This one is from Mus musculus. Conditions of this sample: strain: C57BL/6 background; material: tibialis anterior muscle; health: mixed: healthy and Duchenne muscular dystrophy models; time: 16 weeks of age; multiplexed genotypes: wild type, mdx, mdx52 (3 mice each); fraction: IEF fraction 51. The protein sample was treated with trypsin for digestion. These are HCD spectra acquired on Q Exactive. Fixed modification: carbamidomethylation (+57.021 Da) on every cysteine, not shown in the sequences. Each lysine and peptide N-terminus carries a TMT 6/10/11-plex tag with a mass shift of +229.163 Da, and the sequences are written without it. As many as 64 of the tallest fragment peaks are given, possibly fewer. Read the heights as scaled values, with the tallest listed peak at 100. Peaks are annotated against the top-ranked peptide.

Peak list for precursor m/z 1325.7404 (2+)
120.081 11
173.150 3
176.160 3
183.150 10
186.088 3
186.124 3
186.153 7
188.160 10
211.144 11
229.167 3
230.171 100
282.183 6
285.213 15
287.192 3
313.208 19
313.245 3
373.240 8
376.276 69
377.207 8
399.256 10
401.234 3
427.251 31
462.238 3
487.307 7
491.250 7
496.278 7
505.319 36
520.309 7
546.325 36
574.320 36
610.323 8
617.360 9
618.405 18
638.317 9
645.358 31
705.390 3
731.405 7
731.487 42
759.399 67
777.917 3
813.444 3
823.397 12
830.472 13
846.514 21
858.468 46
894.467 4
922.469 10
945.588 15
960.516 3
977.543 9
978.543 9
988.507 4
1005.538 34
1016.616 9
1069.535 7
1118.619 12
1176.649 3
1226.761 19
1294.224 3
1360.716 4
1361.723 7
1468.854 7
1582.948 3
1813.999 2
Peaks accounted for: 230.171 tag ion, 376.276 y1, 759.399 b5-CH4SO, 858.468 b6-CH4SO, 731.487 y4, 574.320 b3-CH4SO, 505.319 y2, 1005.538 b7-CH4SO, 645.358 b4-CH4SO, 427.251 b2-CH4SO, 846.514 y5, 1226.761 y9, 618.405 y3, 945.588 y6, 823.397 b5, 1118.619 b8-CH4SO, 120.081 imm. F, 922.469 b6, 1016.616 y7, 638.317 b3, 610.323 a3, 377.207 b1, 1468.854 y12, 491.250 b2, 496.278 internal PLAVD, 1069.535 b7, 487.307 y2-H2O, 282.183 internal PLA, 1360.716 b11-CH4SO, 894.467 a6
Leading candidate: M[+15.9949]NFANVFIGANPLAVDLLEK
Chance of being right: 99%
Other possibilities: none close
Chemical formula: C116[13C]8H198N26[15N]2O33S
Calculated monoisotopic mass: 2649.4606 Da
Error: +2.1 ppm
Share of listed intensity explained: 74%
Bonds covered: 15 of 19
Protein: Mitogen-activated protein kinase 14 (Mapk14, P47811)
Protein positions: 268-287
Organism: Mus musculus
Order not fixed by the main ion series: A4-N5, G9-N11, P12-L13